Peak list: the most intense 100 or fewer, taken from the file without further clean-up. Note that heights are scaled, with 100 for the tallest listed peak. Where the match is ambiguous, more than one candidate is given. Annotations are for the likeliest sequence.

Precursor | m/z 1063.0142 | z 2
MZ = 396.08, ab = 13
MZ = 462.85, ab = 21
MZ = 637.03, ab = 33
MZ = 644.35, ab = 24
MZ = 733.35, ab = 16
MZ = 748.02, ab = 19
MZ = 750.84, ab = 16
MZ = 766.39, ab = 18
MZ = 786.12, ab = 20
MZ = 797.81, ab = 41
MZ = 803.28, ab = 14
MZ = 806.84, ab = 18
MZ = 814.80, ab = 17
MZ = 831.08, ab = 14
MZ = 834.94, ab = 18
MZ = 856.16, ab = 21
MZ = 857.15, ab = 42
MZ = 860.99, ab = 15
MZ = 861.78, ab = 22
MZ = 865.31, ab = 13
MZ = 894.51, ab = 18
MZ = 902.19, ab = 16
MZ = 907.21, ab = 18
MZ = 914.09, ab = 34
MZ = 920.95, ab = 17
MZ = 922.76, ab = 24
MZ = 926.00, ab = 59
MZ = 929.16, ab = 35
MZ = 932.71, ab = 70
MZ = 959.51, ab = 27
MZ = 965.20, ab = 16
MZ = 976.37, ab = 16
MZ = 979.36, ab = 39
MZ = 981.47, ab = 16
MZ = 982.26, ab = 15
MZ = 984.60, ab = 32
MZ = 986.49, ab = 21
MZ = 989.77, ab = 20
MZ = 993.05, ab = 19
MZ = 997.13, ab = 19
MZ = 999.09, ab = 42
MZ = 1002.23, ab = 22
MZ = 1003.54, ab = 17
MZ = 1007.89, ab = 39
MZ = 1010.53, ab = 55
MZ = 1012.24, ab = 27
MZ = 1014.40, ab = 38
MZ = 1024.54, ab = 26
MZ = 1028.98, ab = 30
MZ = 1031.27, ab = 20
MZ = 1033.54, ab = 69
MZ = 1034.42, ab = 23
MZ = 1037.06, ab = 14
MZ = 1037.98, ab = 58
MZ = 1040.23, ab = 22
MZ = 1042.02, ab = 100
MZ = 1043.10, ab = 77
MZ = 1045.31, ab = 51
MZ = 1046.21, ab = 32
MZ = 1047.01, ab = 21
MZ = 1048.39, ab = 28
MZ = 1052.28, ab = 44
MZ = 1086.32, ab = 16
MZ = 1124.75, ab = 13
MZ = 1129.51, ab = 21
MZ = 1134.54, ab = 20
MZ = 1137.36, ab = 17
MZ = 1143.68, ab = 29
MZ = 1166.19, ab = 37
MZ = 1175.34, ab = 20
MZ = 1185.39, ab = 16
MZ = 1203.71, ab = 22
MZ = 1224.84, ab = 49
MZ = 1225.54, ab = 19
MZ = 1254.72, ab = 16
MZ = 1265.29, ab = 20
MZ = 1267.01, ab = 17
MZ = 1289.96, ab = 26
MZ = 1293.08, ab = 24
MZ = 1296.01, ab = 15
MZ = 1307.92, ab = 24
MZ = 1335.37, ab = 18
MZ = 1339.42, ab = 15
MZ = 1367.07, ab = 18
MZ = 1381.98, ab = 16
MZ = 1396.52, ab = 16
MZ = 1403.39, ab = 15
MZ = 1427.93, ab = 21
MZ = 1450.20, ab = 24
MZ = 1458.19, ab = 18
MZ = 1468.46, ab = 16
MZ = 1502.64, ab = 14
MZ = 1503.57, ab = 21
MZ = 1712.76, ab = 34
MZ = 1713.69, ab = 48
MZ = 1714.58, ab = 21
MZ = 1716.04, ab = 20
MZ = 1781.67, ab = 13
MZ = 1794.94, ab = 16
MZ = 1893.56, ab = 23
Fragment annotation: y5 = 637.03, b6 = 786.12, y14(2+) = 857.15, b8 = 1014.40, y8 = 1040.23, y10 = 1224.84, y11 = 1339.42, y12 = 1502.64, y14 = 1712.76
Hits:
  [Carbamidomethyl]-LELPIYDLADC[Carbamidomethyl]QEIYGR - 40%
Observed mass: 2124.014 Da

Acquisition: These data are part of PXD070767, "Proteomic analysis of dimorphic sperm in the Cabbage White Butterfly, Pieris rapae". The biological source of the sample is Pieris rapae rapae. Conditions of this sample: health: wild-caught adult male. The peptides result from digestion with trypsin. Peptides were fragmented with CID and the spectra were recorded on Orbitrap Fusion Lumos. The fragment scans are low resolution (about ±0.5 m/z).